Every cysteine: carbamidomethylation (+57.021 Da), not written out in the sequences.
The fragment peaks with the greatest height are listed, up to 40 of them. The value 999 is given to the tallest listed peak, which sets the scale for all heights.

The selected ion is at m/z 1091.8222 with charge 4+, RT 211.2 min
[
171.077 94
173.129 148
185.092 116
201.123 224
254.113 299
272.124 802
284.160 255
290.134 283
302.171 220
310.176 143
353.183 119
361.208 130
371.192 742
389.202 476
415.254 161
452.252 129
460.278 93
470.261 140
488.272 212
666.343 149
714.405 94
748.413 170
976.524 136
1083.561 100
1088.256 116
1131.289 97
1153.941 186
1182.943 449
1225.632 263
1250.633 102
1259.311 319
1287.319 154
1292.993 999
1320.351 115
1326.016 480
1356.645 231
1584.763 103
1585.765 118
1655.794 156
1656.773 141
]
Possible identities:
1. STTVVTTQSAEVGAAETTLTELRRTVQSLEIDLDSMRNLK - low, 60%
2. anything else - low, 40%
Measured neutral mass: 4363.260 Da
Interpreted peaks:
* 171.077 = b2-H2O
* 173.129 = int. TV-CO
* 201.123 = int. TV
* 272.124 = b3-H2O
* 284.160 = int. TTV-H2O
* 290.134 = b3
* 302.171 = int. TTV
* 361.208 = a4
* 371.192 = b4-H2O
* 389.202 = b4
* 460.278 = a5
* 470.261 = b5-H2O
* 488.272 = b5
* 748.413 = y6
* 976.524 = y8
* 1153.941 = y31(3+)
* 1182.943 = y32(3+)
* 1225.632 = y33(3+)
* 1259.311 = y34(3+)
* 1292.993 = y35(3+)
* 1326.016 = y36(3+)

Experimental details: The specimen is from Homo sapiens. The method of fragmentation was HCD.